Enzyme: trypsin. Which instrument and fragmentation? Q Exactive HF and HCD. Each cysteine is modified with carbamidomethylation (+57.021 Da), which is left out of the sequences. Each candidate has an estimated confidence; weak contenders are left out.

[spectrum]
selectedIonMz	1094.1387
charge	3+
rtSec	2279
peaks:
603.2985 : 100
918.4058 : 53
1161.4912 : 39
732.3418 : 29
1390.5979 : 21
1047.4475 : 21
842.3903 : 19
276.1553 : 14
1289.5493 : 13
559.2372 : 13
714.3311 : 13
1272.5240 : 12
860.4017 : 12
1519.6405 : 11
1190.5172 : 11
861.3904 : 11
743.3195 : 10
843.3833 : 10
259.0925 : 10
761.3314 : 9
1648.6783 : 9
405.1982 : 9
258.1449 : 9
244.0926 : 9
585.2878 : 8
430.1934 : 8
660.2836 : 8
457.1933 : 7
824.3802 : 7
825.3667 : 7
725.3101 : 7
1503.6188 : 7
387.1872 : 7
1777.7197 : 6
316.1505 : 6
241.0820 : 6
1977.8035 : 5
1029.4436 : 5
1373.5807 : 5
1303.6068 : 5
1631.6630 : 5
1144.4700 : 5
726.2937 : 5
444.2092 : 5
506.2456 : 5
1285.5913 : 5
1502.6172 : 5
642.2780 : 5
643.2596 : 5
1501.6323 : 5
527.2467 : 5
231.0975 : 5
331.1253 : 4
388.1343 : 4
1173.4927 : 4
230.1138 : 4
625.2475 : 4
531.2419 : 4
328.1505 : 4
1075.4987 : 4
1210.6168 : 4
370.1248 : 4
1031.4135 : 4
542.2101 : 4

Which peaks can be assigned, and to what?
TQ internal = 230.1138; ET internal = 231.0975; EE-H2O internal = 241.0820; NE internal = 244.0926; y2-H2O = 258.1449; EE internal = 259.0925; y2 = 276.1553; b3 = 316.1505; EPT internal = 328.1505; NTD internal = 331.1253; EEE-H2O internal = 370.1248; y3-H2O = 387.1872; EEE internal = 388.1343; y3 = 405.1982; b4 = 430.1934; VNET internal = 444.2092; EEPT internal = 457.1933; y4 = 506.2456; a5 = 531.2419; b5-NH3 = 542.2101; b5 = 559.2372; y5-H2O = 585.2878; y5 = 603.2985; b6-H2O = 642.2780; b6-NH3 = 643.2596; b6 = 660.2836; y6-H2O = 714.3311; y6 = 732.3418; b7-H2O = 743.3195; b7 = 761.3314; b8-H2O = 842.3903; b8 = 860.4017; y7 = 861.3904; y8 = 918.4058; y9-H2O = 1029.4436; y9 = 1047.4475; b10 = 1075.4987; y10-NH3 = 1144.4700; y10 = 1161.4912; b11-NH3 = 1173.4927; b11 = 1190.5172; y11-NH3 = 1272.5240; b12-H2O = 1285.5913; y11 = 1289.5493; b12 = 1303.6068; y12-NH3 = 1373.5807; y12 = 1390.5979; y13-H2O = 1501.6323; y13-NH3 = 1502.6172; y13-NH3 iso1 = 1503.6188; y13 = 1519.6405; y14-NH3 = 1631.6630; y14 = 1648.6783; y15 = 1777.7197; y17 = 1977.8035

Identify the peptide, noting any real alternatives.
TDVNETTVNTDIAEEEETQNEGEEPTEEK
Confidence: firm, 99%

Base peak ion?
m/z 603.2985 is y5: the last 5 residues (PTEEK), charge 1+.

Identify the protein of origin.
Slr0962 protein (slr0962, P72852), residues 443 to 471.

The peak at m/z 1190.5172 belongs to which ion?
The signal at m/z 1190.5172 is annotated b11: the first 11 residues (TDVNETTVNTD), charge 1+.